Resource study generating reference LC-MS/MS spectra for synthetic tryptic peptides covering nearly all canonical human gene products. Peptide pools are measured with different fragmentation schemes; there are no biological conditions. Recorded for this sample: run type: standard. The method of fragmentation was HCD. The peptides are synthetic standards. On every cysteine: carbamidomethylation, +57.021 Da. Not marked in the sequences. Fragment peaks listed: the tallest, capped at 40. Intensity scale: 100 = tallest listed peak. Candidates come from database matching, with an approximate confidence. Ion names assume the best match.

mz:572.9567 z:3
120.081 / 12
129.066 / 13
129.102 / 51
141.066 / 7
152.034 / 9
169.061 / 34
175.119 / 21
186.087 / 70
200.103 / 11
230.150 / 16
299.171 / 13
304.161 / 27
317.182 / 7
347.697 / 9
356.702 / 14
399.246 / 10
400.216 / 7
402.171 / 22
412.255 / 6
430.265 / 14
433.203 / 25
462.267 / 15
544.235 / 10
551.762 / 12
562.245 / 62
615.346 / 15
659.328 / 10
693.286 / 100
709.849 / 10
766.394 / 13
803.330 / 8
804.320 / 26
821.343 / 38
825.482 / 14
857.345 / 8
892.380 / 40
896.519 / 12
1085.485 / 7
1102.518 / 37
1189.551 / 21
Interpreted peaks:
| m/z | ion |
|---|---|
| 175.119 | y1 |
| 304.161 | y2 |
| 433.203 | y3 |
| 562.245 | y4 |
| 693.286 | y5 |
| 821.343 | y6 |
| 892.380 | y7 |
| 1102.518 | y9 |
| 551.762 | y9²⁺ |
| 1189.551 | y10 |
| 659.328 | y11²⁺ |
| 709.849 | y12²⁺ |
| 766.394 | y13²⁺ |
| 186.087 | b2 |
| 299.171 | b3 |
| 400.216 | b4 |
| 615.346 | b6 |
| 356.702 | b7²⁺ |
| 825.482 | b8 |
| 896.519 | b9 |
| 544.235 | y4-H2O |
| 803.330 | y6-H2O |
| 804.320 | y6-NH3 |
| 402.171 | y6-H2O²⁺ |
| 1085.485 | y9-NH3 |
| 169.061 | b2-NH3 |
| 347.697 | b7-H2O²⁺ |
| 200.103 | int(AQ) |
| 230.150 | int(TK) |
| 317.182 | int(TKS) |
| 430.265 | int(LTKS) |
Likeliest peptide: GQLTKSPLAQMEEER
Conf.: almost certain, 99%
Modified residues: none
Chemical formula: C71H121N21O26S
Calculated mass: 1715.8512 Da
Bonds covered: 13 of 14
Observed mass: 1715.848 Da
Stretches of unproven order: G1-Q2